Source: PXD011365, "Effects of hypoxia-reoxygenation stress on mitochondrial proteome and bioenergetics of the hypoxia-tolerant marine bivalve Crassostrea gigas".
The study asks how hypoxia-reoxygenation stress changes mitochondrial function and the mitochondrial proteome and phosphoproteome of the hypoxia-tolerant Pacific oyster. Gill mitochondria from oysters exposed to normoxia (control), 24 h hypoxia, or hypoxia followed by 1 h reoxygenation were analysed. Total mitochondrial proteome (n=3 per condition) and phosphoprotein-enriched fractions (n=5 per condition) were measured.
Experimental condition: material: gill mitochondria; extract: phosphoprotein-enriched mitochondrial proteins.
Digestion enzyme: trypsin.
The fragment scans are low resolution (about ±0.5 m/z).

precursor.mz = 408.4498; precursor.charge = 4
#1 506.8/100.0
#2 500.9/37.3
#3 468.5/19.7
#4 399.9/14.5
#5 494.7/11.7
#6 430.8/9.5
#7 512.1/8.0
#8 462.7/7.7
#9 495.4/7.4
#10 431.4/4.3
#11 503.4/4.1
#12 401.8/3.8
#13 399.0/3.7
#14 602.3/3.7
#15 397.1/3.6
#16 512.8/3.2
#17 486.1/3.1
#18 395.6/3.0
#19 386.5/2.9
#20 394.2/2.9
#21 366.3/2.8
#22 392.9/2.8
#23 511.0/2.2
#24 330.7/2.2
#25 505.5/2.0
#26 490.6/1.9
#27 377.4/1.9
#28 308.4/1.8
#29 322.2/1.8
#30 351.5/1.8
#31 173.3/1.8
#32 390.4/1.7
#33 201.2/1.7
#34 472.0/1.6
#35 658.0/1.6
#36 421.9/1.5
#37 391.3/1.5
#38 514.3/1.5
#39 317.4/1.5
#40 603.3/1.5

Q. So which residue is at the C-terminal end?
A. R = arginine.

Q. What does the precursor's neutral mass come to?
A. 1629.770 Da, from (m/z − 1.00728) × 4.

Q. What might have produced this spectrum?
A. LDREEQEREEAAR [0.99]

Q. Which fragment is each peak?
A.
| m/z | ion |
|---|---|
| 366.3 | y_6^2+ |
| 430.8 | y_7^2+ |
| 494.7 | y_8^2+ |
| 468.5 | y_11^3+ |
| 506.8 | y_12^3+ |
| 386.5 | b_6^2+ |
| 500.9 | y_12-18^3+ or y_12-17^3+ |

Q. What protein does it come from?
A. Troponin I (A0A8W8N5F5), residues 595 to 607; the same sequence is also encoded elsewhere (other genes: 6).